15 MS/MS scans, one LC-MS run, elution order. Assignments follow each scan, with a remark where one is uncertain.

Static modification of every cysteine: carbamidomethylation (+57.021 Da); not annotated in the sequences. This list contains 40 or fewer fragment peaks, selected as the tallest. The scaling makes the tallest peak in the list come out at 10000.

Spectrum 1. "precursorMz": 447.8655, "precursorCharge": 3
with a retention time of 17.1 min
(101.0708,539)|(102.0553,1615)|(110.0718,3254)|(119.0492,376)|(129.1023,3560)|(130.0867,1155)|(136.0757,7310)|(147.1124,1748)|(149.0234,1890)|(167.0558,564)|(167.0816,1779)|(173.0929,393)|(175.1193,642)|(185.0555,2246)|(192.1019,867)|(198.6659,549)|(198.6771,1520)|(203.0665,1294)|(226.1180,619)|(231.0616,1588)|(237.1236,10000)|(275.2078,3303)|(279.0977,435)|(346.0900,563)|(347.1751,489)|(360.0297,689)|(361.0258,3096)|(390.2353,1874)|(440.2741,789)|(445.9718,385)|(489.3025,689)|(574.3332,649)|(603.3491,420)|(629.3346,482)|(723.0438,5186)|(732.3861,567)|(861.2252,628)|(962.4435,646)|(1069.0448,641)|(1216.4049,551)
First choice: TYDDDENVDKK 0.99
Modifications: none
Formula: C55H84N14O25
Mass error: +1.1 ppm
Bonds covered: 7 of 10
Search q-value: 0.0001
Peak identities:
102.06 → imm. E
129.10 → y1-H2O
130.09 → y1-NH3
136.08 → imm. Y
147.11 → y1
203.07 → internal DD-CO
231.06 → internal DD
237.12 → a2
275.21 → y2
279.10 → internal YD
346.09 → internal DDD
390.24 → y3
489.30 → y4
603.35 → y5
732.39 → y6
962.44 → y8

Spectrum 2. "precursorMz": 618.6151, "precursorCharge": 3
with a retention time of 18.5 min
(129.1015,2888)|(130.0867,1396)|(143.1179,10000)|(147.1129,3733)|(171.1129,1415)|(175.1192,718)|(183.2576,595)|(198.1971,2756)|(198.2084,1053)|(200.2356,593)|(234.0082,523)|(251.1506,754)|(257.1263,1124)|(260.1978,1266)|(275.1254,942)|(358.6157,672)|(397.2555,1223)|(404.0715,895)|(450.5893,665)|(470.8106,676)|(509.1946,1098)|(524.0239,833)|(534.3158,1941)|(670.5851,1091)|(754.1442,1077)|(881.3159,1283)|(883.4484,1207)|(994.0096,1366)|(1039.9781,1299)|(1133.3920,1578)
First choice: AVQQCHCSPHDHHLK 0.90
Modifications: only the fixed ones
Formula: C76H116N28O23S2
Mass error: +1.4 ppm
Bonds covered: 6 of 14
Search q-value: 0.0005
Peak identities:
129.10 → y1-H2O
130.09 → y1-NH3
143.12 → a2
147.11 → y1
171.11 → b2
251.15 → internal HL
257.13 → internal QQ
260.20 → y2
275.13 → internal HH
397.26 → y3
534.32 → y4
883.45 → y7

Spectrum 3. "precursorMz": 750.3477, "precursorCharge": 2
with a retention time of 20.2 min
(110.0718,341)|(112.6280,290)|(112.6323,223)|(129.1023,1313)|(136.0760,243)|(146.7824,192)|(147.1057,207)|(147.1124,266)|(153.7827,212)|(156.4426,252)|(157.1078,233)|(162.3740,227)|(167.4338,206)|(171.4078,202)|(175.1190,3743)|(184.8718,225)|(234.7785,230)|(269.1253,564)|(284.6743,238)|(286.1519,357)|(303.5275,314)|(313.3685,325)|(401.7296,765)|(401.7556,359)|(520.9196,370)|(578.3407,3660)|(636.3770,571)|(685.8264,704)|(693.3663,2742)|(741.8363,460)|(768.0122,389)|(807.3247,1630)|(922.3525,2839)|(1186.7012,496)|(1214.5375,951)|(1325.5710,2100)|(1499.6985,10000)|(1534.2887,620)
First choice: ERYENDDFQKR 0.99
Modifications: none
Formula: C63H94N20O23
Mass error: +0.5 ppm
Bonds covered: 5 of 10
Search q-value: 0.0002
Peak identities:
136.08 → imm. Y
157.11 → y1-H2O
175.12 → y1
269.13 → b2-NH3
286.15 → b2
578.34 → y4
685.83 → y10^2
693.37 → y5
741.84 → parent-NH3^2
807.32 → b6
922.35 → b7
1214.54 → y9
1325.57 → b10

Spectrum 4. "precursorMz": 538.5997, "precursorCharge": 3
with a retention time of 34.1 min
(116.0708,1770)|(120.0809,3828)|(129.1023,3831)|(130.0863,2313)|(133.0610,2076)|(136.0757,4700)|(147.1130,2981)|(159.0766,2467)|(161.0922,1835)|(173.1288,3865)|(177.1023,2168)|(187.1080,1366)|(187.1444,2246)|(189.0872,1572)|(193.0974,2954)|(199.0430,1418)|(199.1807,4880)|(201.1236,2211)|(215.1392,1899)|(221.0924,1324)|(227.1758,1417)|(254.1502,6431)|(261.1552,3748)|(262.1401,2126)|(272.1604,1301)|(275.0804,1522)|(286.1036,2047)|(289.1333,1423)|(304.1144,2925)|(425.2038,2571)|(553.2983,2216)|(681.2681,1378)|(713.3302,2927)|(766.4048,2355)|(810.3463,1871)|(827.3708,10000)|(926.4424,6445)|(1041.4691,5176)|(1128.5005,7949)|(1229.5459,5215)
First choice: ASLLTSDVNCKYDK 0.99
Modifications: only the fixed ones
Formula: C68H112N18O25S
Mass error: +0.4 ppm
Bonds covered: 12 of 13
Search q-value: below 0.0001
Peak identities:
129.10 → y1-H2O
130.09 → y1-NH3
136.08 → imm. Y
147.11 → y1
159.08 → b2
161.09 → internal TS-CO
173.13 → internal SL-CO
187.14 → internal LT-CO
189.09 → internal TS
199.18 → internal LL-CO
201.12 → internal SL
215.14 → internal LT
227.18 → internal LL
254.15 → b3-H2O
262.14 → y2
272.16 → b3
275.08 → internal NC
286.10 → internal TSD-H2O
289.13 → internal CK
304.11 → internal TSD
425.20 → y3
553.30 → y4
713.33 → y5
810.35 → y6-NH3
827.37 → y6
926.44 → y7
1041.47 → y8
1128.50 → y9
1229.55 → y10

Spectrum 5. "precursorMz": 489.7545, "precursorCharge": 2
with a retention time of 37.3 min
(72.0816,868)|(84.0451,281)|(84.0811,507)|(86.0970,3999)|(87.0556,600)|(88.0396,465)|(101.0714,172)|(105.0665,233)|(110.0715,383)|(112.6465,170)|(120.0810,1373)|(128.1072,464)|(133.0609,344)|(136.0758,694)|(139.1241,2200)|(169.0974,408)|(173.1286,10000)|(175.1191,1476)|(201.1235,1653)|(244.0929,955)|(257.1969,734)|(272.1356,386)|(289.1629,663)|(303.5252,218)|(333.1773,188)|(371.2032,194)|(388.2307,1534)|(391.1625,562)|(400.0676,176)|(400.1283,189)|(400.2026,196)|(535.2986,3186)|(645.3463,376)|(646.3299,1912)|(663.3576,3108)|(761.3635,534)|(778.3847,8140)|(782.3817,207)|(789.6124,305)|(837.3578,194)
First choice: SIDQFVNR 0.99
Modifications: none
Formula: C42H67N13O14
Mass error: +1.4 ppm
Bonds covered: 6 of 7
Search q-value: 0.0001
Peak identities:
72.08 → imm. V
84.05 → imm. Q-NH3
86.10 → imm. L/I
87.06 → imm. N
88.04 → imm. D
101.07 → imm. Q
120.08 → imm. F
173.13 → a2
175.12 → y1
201.12 → b2
244.09 → internal DQ
272.14 → y2-NH3
289.16 → y2
371.20 → y3-NH3
388.23 → y3
391.16 → internal DQF
535.30 → y4
646.33 → y5-NH3
663.36 → y5
761.36 → y6-NH3
778.38 → y6

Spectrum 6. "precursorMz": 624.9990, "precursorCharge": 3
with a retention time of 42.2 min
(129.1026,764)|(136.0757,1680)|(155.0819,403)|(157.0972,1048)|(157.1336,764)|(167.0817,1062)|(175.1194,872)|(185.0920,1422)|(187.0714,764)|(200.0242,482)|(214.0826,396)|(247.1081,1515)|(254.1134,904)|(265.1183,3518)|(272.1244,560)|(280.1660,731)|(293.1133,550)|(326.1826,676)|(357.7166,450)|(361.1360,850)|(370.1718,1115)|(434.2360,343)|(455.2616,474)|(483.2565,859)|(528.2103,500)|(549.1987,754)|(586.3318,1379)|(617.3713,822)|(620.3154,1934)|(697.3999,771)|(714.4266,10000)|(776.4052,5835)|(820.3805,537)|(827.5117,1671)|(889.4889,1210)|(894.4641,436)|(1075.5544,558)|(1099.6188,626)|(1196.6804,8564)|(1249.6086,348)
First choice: EYSPSLPGSQLPTVNRK 0.90
Modifications: none
Formula: C82H133N23O27
Mass error: +0.6 ppm
Bonds covered: 6 of 16
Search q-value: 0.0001
Peak identities:
129.10 → y1-H2O
136.08 → imm. Y
155.08 → internal PG
157.10 → internal SP-CO
167.08 → internal SP-H2O
185.09 → internal SP
254.11 → internal SPS-H2O
265.12 → a2
272.12 → internal SPS
293.11 → b2
357.72 → y6^2
370.17 → internal PGSQ
483.26 → internal PGSQL
617.37 → y5
697.40 → y6-NH3
714.43 → y6
827.51 → y7
1099.62 → y10
1196.68 → y11

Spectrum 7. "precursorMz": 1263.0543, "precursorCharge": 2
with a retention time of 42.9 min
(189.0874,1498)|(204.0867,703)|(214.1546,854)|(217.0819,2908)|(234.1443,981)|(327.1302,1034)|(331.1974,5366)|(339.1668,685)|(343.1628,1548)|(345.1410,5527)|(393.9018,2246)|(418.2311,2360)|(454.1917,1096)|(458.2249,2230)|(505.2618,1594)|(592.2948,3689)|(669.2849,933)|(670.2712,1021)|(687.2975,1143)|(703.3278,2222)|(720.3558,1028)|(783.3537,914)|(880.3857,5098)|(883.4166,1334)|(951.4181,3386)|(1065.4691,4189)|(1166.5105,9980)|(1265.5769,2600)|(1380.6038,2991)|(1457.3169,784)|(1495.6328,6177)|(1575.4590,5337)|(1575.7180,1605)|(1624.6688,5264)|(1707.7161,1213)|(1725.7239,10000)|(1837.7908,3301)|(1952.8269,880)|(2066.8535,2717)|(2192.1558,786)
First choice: SEQLNDLTEDDVTNACQSSSPSK 0.99
Modifications: only the fixed ones
Formula: C99H161N29O46S
Mass error: +2.7 ppm
Bonds covered: 19 of 22
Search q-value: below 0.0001
Peak identities:
189.09 → a2
217.08 → b2
234.14 → y2
327.13 → b3-H2O
331.20 → y3
343.16 → internal LND
345.14 → b3
418.23 → y4
458.22 → b4
505.26 → y5
592.29 → y6
669.28 → b6-H2O
670.27 → b6-NH3
687.30 → b6
703.33 → y7-NH3
720.36 → y7
783.35 → b7-NH3
880.39 → y8
883.42 → b8-H2O
951.42 → y9
1065.47 → y10
1166.51 → y11
1265.58 → y12
1380.60 → y13
1495.63 → y14
1624.67 → y15
1707.72 → y16-H2O
1725.72 → y16

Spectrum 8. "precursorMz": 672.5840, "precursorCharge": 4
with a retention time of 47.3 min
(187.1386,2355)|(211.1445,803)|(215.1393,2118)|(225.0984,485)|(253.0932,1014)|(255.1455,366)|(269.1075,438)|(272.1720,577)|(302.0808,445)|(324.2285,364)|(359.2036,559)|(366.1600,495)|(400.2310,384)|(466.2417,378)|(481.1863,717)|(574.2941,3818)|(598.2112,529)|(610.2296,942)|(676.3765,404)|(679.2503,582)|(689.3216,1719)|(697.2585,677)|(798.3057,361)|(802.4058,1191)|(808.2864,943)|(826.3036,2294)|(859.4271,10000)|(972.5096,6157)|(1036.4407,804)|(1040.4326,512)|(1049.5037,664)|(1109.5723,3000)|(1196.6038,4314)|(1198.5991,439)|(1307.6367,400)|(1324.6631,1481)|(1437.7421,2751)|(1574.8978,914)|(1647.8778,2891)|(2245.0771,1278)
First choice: ITPMHDESEPILQSHLGLDSQSPR 0.99
Modifications: none
Formula: C114H183N33O40S
Mass error: +1.8 ppm
Bonds covered: 14 of 23
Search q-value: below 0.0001
Peak identities:
211.14 → internal PI
215.14 → b2
225.10 → internal SH
253.09 → internal HD
255.15 → y2-NH3
269.11 → internal MH
272.17 → y2
324.23 → internal PIL
359.20 → y3
366.16 → internal PMH
466.24 → internal LQSH
481.19 → internal PMHD
574.29 → y5
610.23 → internal PMHDE
676.38 → internal PILQSH
689.32 → y6
697.26 → internal PMHDES
802.41 → y7
859.43 → y8
972.51 → y9
1040.43 → b9
1109.57 → y10
1196.60 → y11
1307.64 → y12-NH3
1324.66 → y12
1437.74 → y13
1647.88 → y15
2245.08 → y20

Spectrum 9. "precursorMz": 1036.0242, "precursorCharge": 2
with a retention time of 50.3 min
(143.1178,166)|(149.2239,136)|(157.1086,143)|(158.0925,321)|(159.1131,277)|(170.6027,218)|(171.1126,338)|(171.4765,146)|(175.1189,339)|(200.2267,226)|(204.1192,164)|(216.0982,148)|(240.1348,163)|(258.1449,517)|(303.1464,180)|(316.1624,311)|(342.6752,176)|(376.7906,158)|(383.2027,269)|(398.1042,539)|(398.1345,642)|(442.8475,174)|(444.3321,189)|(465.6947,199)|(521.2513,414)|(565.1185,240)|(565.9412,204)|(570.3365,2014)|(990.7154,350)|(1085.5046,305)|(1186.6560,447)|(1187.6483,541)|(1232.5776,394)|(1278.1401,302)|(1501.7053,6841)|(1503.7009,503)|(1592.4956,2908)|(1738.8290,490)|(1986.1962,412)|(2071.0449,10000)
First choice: GLSVGRPTAFTVNYSGMTGR 0.90
Modifications: none
Formula: C89H143N27O28S
Mass error: +1.1 ppm
Bonds covered: 8 of 19
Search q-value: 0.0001
Peak identities:
143.12 → a2
157.11 → y1-H2O
158.09 → y1-NH3
171.11 → b2
175.12 → y1
240.13 → b3-H2O
258.14 → b3
316.16 → y3-NH3
521.25 → y5
570.34 → b6
1085.50 → y10
1186.66 → b12
1232.58 → y11
1501.71 → y14
2071.04 → parent

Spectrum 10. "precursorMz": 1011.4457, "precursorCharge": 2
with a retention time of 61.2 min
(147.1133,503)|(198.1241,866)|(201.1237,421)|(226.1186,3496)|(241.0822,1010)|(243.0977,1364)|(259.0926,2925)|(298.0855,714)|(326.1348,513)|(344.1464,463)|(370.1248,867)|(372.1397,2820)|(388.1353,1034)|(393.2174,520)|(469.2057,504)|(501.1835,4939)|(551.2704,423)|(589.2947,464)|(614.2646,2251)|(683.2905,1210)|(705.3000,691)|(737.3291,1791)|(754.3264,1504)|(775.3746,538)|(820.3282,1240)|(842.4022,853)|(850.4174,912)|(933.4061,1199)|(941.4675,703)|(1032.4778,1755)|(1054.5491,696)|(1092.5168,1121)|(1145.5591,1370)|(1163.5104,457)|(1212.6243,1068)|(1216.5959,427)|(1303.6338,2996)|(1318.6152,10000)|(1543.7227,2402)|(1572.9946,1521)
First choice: EVDLCLECVEWANQEK 0.90
Modifications: only the fixed ones
Formula: C85H132N22O31S2
Mass error: -5.0 ppm
Bonds covered: 5 of 15
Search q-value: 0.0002
Peak identities:
147.11 → y1
201.12 → a2
326.13 → b3-H2O
344.15 → b3
589.29 → y5
775.37 → y6
1163.51 → y9

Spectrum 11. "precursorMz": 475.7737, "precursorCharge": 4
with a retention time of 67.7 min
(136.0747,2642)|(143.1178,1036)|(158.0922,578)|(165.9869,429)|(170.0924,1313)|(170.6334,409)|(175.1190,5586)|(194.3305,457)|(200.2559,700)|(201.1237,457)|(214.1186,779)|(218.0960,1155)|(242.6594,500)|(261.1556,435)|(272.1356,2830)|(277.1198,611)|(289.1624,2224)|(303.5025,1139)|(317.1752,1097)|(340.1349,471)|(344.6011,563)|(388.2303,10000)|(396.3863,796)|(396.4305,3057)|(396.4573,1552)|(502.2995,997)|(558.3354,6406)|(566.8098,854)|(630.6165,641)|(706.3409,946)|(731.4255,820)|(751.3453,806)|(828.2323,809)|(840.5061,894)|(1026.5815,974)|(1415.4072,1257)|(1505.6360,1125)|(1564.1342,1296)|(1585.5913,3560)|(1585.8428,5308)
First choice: NMKWLGFRVPLGIVNR 0.90
Modifications: none
Formula: C88H142N26O19S
Mass error: -0.4 ppm
Bonds covered: 5 of 15
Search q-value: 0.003
Peak identities:
158.09 → y1-NH3
175.12 → y1
214.12 → internal VN
218.10 → a2
272.14 → y2-NH3
289.16 → y2
388.23 → y3
558.34 → y5
566.81 → b9^2

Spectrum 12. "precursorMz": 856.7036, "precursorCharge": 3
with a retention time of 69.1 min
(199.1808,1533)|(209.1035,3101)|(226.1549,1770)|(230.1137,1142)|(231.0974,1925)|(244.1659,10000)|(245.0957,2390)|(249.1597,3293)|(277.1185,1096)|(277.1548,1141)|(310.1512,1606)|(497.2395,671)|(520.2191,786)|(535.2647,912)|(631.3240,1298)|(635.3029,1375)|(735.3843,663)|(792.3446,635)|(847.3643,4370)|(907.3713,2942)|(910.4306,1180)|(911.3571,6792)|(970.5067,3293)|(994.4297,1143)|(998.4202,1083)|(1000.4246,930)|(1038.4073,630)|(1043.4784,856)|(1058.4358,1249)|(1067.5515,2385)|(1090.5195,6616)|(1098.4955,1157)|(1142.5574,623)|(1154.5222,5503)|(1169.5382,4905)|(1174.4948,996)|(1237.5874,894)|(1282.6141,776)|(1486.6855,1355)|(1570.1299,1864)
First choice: IYGAEEEDMTQFPM(+15.99)FQFEDPK 0.90
Modifications: oxidation on M14
Formula: C115H162N24O39S2
Mass error: +0.7 ppm
Bonds covered: 8 of 20
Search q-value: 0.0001
Peak identities:
226.15 → y2-H2O
244.17 → y2
249.16 → a2
277.15 → b2
520.22 → internal QFPM(+15.99)
635.30 → y5
792.34 → b7
907.37 → b8
910.43 → y7
1038.41 → b9
1090.52 → y9-CH4SO
1154.52 → y9
1237.59 → y10-CH4SO
Probably co-isolated: AHTPATLGLCLRDPATEKFETLDITPYSNPPELPEVMR, charge 5, m/z 856.83; its peaks: b2 209.10, b3 310.15, y5 631.32, y8 970.51, y9 1067.55

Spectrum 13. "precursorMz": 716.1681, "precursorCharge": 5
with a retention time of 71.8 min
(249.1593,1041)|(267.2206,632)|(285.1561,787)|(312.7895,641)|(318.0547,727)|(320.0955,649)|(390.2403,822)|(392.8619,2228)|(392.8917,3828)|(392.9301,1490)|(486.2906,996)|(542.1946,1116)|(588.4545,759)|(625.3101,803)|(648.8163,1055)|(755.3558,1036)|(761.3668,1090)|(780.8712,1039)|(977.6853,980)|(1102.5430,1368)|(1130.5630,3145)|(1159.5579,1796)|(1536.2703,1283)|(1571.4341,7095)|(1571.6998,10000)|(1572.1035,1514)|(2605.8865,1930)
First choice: ELQLHHHSPIVSLYIIDAVDHGPIMHSQAYR 0.60; or other 0.40
Peak identities:
648.82 → y11^2
761.37 → y6
1102.54 → y9
1159.56 → y10

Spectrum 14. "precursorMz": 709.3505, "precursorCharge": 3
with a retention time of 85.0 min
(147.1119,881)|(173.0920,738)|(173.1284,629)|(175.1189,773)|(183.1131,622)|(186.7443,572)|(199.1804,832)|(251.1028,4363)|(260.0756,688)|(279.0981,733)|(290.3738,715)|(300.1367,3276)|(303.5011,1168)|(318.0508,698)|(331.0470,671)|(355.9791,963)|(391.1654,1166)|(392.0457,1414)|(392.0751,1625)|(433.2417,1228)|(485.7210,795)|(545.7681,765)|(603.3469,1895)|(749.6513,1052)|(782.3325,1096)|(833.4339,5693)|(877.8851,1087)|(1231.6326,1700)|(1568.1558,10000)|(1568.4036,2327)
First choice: DYFENLLPMAVTEAVNTAK 0.90
Modifications: none
Formula: C95H148N22O31S
Mass error: -4.9 ppm
Bonds covered: 7 of 18
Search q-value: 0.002
Peak identities:
147.11 → y1
251.10 → a2
279.10 → b2
300.14 → internal PMA
433.24 → y4
603.35 → y6
782.33 → b6
833.43 → y8
1231.63 → y12

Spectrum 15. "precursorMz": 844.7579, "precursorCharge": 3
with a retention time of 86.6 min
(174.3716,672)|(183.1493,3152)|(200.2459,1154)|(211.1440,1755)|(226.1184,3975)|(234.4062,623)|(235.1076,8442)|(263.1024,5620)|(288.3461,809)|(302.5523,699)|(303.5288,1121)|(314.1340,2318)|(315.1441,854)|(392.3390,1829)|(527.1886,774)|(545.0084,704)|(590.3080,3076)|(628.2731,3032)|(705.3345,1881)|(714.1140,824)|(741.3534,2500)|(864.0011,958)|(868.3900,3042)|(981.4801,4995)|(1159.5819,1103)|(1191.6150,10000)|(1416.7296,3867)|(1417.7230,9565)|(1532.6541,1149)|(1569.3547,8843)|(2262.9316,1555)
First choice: DFIPTDWQLPQPILYDVQMGR 0.90
Modifications: none
Formula: C117H174N28O33S
Mass error: -0.0 ppm
Bonds covered: 7 of 20
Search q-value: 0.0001
Peak identities:
183.15 → internal IP-CO
211.14 → internal IP
226.12 → internal PQ
235.11 → a2
263.10 → b2
314.13 → internal PTD
315.14 → internal WQ
590.31 → y5
628.27 → internal PTDWQ
705.33 → y6
741.35 → internal PTDWQL
868.39 → y7
981.48 → y8
1191.62 → y10
1416.73 → y12

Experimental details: The sample was sourced from Schistosoma mansoni. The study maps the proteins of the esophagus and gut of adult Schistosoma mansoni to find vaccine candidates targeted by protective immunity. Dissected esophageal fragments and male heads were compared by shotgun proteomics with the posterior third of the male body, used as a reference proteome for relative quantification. Digestion was done with trypsin.